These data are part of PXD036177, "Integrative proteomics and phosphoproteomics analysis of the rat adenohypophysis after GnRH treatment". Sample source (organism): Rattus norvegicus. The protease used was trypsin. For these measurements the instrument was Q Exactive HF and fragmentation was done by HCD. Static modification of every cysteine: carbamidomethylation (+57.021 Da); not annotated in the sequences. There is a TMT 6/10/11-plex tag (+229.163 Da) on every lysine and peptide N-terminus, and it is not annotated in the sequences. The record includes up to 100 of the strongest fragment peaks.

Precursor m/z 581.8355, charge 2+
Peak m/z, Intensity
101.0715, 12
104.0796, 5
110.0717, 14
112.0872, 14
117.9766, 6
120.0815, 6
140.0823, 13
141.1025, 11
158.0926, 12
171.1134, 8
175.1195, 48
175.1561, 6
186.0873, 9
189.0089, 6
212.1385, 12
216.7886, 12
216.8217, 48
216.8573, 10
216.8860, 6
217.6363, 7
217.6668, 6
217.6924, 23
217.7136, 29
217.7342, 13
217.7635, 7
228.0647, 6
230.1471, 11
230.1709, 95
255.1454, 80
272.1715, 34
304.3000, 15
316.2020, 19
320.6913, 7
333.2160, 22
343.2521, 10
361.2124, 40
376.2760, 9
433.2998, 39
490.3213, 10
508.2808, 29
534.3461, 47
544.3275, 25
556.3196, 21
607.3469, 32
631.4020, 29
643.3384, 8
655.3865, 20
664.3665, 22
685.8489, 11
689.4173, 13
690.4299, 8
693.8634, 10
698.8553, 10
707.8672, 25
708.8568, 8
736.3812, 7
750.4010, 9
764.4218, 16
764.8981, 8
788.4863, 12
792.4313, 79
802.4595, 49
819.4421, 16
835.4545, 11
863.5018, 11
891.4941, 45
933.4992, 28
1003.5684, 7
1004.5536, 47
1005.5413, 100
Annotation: Q immonium (101.0715); R-NH3 immonium (112.0872); F immonium (120.0815); y1-NH3 (158.0926); y1 (175.1195); tag ion (230.1709); y2-NH3 (255.1454); y2 (272.1715); a1 (333.2160); b1 (361.2124); b2 (508.2808); y5 (556.3196); b3 (607.3469); y6 (655.3865); b4 (664.3665); b5 (792.4313); y7 (802.4595); a6 (863.5018); b6 (891.4941)
Potential peptides: {"MFVGQVPR": "99%"}
Modifications: only the fixed ones | Elemental formula: C50[13C]4H88N13[15N]O12S | Mass error: +2.8 ppm | Intensity explained: 45% | Backbone bonds with an ion: 7 of 7